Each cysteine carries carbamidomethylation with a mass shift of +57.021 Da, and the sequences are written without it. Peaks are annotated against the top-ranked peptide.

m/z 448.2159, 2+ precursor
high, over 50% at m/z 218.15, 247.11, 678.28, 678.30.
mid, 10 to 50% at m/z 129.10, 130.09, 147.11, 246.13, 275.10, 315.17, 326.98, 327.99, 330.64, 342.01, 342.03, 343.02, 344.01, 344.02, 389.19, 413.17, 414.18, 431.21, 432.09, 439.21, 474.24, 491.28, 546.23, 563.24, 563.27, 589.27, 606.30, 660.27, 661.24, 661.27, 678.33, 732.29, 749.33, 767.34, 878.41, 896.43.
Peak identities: 147.11 [y1] | 218.15 [y2] | 767.34 [y6] | 563.27 [b4] | 678.28 [b5] | 749.33 [b6] | 129.10 [y1-H2O] | 130.09 [y1-NH3] | 315.17 [y3-H2O] | 275.10 [b2-NH3] | 431.21 [b3-NH3] | 546.23 [b4-NH3] | 660.27 [b5-H2O] | 661.24 [b5-NH3] | 330.64 [b5-H2O²⁺] | 732.29 [b6-NH3] | 439.21 [p-H2O²⁺]
Likeliest peptide: QYRDDAK
Posterior probability: 0.99
Competing matches: none in contention
PTMs: none
Monoisotopic mass: 894.4195 Da
Error: -2.6 ppm
Matched intensity: 46%
Cleavages seen: 4 of 6
Observed mass: 894.417 Da
Order not shown by the fragments: Y2-D4

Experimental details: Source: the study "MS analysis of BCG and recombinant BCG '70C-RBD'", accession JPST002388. The sample: organism: Mycobacterium bovis BCG; medium: Sauton medium; extract: SDS-PAGE gel band, in-gel trypsin digest. The peptides come from proteins digested with trypsin. Mass spectrometer: TripleTOF 5600.